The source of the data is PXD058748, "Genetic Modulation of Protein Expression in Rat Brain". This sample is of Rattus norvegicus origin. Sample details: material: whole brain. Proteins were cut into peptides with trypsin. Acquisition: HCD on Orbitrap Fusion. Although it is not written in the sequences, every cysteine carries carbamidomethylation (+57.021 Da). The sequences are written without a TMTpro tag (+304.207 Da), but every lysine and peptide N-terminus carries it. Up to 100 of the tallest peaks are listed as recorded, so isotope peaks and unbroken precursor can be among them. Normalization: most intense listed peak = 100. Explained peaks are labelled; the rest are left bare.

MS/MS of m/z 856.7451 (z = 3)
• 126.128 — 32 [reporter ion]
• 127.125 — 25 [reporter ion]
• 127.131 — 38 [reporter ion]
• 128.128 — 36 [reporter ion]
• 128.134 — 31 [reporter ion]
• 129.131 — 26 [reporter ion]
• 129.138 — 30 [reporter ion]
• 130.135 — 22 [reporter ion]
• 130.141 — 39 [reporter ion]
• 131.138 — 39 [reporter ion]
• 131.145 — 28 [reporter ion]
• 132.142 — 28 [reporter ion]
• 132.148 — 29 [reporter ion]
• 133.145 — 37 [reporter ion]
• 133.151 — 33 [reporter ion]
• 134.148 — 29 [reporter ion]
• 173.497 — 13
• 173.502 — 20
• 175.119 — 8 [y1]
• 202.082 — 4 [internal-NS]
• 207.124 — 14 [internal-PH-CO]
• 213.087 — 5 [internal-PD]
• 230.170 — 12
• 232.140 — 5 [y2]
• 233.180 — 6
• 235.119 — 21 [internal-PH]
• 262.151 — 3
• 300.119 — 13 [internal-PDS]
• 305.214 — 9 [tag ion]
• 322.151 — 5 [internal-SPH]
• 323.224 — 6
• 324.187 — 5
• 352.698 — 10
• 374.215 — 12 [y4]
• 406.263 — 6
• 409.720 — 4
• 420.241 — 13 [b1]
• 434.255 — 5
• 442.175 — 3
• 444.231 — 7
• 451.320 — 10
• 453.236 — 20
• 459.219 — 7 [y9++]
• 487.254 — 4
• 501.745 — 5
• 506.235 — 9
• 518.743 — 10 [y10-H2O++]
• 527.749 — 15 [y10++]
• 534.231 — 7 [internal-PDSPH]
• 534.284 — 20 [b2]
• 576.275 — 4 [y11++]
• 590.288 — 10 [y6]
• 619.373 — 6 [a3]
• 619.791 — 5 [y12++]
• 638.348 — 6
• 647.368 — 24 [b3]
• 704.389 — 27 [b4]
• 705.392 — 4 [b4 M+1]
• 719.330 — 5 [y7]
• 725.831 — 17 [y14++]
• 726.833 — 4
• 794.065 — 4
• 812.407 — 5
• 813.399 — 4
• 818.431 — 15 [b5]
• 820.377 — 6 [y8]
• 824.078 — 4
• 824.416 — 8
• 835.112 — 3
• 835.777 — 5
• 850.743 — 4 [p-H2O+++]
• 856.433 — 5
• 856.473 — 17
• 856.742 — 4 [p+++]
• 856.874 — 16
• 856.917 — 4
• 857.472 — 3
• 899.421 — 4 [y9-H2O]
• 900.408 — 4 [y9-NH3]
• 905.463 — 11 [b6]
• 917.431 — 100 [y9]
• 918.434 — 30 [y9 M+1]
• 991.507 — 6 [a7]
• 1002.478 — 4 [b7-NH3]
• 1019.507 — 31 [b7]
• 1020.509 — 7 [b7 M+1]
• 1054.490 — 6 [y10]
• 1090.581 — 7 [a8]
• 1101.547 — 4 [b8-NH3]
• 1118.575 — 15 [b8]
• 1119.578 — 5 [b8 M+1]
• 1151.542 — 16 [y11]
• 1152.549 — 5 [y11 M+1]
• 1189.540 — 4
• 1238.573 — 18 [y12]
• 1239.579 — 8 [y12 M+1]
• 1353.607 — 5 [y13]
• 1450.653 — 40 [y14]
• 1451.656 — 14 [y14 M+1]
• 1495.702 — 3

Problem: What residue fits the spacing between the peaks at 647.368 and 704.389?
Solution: Between the peaks lies a gap of 57.021, matching glycine (G), for which the residue mass is 57.021.

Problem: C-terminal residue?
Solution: Arginine, written R.

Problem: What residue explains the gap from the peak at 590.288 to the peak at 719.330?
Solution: The gap amounts to 129.042; the matching residue is glutamate (E) at residue mass 129.043.

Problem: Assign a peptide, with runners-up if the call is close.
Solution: DNLGNSNVPDSPHPTESEAAGR - 0.99

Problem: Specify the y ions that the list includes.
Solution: y1, y2, y4, y6, y7, y8, y9, y10, y11, y12, y13 and y14.

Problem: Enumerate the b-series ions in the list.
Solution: b1, b2, b3, b4, b5, b6, b7 and b8.

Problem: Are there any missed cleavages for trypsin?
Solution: Missed sites: 0.